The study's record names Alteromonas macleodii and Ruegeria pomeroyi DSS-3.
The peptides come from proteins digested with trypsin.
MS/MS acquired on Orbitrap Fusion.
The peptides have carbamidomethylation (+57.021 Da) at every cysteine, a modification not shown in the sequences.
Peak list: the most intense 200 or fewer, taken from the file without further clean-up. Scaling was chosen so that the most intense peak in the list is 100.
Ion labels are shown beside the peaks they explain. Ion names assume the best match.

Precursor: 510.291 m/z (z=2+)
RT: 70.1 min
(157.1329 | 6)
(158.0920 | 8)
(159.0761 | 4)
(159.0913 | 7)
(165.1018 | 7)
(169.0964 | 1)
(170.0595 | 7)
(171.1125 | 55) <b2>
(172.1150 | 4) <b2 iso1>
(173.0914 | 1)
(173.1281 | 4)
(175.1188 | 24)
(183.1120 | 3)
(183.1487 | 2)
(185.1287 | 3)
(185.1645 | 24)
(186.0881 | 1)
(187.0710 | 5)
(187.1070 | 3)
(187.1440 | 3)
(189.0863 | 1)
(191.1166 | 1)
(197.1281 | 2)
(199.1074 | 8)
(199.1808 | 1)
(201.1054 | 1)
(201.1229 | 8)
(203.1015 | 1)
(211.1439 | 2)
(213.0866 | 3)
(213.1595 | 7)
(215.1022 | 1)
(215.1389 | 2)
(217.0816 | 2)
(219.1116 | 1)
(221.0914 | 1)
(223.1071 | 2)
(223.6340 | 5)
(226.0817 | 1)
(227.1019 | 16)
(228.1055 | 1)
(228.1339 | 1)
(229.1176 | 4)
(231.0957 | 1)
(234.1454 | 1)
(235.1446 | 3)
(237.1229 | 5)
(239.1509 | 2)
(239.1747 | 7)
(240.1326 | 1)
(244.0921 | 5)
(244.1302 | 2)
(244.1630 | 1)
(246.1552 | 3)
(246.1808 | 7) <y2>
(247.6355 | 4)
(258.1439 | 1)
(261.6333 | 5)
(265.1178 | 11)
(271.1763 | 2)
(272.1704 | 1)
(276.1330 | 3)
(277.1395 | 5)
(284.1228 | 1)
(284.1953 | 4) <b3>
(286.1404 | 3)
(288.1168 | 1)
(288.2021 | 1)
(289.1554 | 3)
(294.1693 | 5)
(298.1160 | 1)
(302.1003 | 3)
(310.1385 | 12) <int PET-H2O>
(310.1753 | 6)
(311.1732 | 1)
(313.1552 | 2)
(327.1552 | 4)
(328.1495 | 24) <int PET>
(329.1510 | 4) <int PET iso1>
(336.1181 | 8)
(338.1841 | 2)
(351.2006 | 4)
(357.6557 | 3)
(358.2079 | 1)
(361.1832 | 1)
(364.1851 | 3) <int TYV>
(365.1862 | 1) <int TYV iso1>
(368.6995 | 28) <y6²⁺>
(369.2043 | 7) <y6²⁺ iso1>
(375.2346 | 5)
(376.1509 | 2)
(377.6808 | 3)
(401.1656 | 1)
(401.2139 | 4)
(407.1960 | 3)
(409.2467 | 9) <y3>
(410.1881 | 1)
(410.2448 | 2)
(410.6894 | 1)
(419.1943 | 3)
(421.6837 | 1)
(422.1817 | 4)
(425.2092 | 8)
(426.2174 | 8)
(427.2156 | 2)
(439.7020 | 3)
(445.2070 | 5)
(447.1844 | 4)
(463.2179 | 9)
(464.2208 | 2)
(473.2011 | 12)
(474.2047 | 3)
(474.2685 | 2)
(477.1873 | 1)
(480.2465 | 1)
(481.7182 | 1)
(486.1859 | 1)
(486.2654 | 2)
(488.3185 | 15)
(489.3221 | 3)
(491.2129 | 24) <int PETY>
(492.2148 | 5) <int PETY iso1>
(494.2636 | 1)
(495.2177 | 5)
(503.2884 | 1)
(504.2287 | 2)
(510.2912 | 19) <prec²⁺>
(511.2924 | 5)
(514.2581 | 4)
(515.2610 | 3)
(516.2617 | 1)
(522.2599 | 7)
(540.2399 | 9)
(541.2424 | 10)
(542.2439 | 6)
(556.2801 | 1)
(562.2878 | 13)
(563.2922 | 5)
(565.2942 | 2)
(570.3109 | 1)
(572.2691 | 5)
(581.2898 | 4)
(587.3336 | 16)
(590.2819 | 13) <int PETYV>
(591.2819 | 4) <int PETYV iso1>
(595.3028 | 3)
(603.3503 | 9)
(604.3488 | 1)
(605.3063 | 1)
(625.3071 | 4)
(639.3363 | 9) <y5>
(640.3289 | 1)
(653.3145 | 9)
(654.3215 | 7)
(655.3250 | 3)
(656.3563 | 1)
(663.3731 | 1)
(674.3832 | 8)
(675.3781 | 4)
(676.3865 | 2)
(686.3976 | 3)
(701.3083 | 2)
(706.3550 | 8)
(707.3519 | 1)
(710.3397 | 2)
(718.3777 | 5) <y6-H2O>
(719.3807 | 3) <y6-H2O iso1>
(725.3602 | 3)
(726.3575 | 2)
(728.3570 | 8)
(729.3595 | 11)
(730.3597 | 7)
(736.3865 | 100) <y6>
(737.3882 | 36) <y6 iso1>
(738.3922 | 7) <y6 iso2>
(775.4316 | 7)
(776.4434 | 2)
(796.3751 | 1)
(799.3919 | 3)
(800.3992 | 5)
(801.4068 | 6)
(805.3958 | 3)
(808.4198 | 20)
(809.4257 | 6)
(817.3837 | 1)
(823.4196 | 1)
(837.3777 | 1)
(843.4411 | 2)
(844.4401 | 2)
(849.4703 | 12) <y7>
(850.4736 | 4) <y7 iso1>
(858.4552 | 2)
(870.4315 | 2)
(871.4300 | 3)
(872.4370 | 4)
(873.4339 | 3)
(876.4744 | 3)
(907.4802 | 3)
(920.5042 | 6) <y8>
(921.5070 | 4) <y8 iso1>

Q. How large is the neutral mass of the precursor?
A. 1018.567 Da, from (m/z − 1.00728) × 2.

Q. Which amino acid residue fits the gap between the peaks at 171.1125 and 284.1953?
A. Measured gap 113.0828 versus residue mass 113.0841: a match to leucine or isoleucine (L/I).

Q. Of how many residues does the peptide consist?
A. 9 residues long.

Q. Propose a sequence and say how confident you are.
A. VAIPETYVK - 99%

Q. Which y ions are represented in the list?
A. y2, y3, y5, y6, y7 and y8.